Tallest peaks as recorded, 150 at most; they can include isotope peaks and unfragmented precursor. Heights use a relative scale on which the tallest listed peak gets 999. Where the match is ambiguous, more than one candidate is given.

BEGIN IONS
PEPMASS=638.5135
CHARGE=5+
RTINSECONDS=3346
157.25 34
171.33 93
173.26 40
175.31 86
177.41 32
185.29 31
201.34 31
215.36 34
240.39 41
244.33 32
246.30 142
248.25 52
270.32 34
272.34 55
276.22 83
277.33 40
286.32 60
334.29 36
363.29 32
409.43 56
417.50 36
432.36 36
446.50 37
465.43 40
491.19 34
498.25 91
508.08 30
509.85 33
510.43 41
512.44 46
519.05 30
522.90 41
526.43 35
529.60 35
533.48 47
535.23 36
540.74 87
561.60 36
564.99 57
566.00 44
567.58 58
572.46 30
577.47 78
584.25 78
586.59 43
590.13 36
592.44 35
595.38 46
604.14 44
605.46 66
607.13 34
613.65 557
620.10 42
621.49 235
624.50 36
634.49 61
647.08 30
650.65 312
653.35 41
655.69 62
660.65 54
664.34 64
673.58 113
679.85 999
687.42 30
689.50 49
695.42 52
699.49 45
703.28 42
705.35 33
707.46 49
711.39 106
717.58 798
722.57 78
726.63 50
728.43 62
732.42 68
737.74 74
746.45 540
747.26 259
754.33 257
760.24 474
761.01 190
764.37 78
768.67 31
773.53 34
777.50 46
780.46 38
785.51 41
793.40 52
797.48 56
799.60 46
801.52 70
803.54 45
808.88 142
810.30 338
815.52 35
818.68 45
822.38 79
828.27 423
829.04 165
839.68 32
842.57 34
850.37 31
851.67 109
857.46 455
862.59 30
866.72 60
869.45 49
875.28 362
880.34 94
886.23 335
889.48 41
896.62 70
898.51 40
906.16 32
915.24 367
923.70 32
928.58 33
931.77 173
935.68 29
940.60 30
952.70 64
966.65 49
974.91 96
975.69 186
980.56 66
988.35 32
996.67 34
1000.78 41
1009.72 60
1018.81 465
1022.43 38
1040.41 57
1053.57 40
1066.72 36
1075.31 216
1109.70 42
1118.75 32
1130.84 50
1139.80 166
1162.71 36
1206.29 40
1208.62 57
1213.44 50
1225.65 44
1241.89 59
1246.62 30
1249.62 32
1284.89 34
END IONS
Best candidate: GLDC(cam)SSSGFELSSLEKHEPSILFRHEAR
ID confidence: 99%
Calculated monoisotopic mass: 3187.5357 Da; Precursor mass error: -1.4 ppm; Cleavages seen: 19 of 27; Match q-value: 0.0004; Taxon: Pogona vitticeps; Precursor neutral mass: 3187.531 Da; Stretches of unproven order: G1-L2, D3-C4, H17-E18, P19-I21, F23-E26
Fragment assignments: 175.31 [y(1)]; 246.30 [y(2)]; 815.52 [y(6)]; 928.58 [y(7)]; 1225.65 [y(10)]; 613.65 [y(10)²⁺]; 746.45 [y(12)²⁺]; 810.30 [y(13)²⁺]; 875.28 [y(14)²⁺]; 931.77 [y(15)²⁺]; 621.49 [y(15)³⁺]; 974.91 [y(16)²⁺]; 650.65 [y(16)³⁺]; 1018.81 [y(17)²⁺]; 679.85 [y(17)³⁺]; 1075.31 [y(18)²⁺]; 1139.80 [y(19)²⁺]; 760.24 [y(19)³⁺]; 828.27 [y(21)³⁺]; 857.46 [y(22)³⁺]; 886.23 [y(23)³⁺]; 915.24 [y(24)³⁺]; 171.33 [b(2)]; 764.37 [b(8)]; 1040.41 [b(10)]; 673.58 [y(17)-H2O³⁺]; 880.34 [y(23)-H2O³⁺]; 754.33 [y(19)-H2O³⁺ or b(21)³⁺]

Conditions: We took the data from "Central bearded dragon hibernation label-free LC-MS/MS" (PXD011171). Derived from Pogona vitticeps. Enzyme used for proteolysis: trypsin. Analysis was carried out on Orbitrap Fusion Lumos. Expect fragment mass errors of up to 0.5 m/z.